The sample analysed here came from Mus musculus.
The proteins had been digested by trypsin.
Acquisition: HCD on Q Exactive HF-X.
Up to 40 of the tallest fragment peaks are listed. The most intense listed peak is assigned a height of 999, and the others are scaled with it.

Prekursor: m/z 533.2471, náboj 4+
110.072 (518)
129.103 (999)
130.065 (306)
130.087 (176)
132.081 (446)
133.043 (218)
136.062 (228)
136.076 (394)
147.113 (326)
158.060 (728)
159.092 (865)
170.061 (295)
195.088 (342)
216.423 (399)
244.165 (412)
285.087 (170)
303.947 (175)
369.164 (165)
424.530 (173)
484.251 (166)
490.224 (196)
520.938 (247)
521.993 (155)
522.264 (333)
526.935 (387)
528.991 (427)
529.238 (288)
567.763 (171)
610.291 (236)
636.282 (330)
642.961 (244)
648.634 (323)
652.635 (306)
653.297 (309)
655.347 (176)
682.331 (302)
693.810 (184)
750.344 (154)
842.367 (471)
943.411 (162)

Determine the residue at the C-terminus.
Lysine (K)

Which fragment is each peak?
y1-H2O	129.103
immonium W	159.092
immonium H	110.072
b7-NH3	842.367
prec-NH3++++	528.991
immonium Y	136.076
y10++	636.282
y1	147.113
y16+++	648.634
y5	653.297
prec-NH3++++ iso1	529.238
y15+++	610.291
y4	490.224
y11++	693.810
y1-NH3	130.087
y10+++	424.530
y9++	567.763
y12++	750.344

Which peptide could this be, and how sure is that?
  WDSNKIDHHTDKYDNNK (prob. 99%)

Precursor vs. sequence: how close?
Calculated m/z: 533.2463; error: +1.4 ppm.

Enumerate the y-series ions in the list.
y1, y4, y5, y9, y10, y11, y12, y15 and y16.

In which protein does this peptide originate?
Coagulation factor XIII A chain (F13a1, Q8BH61), residues 58 to 74.

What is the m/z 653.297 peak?
m/z 653.297, ion y5, the last 5 residues (YDNNK), charge 1+.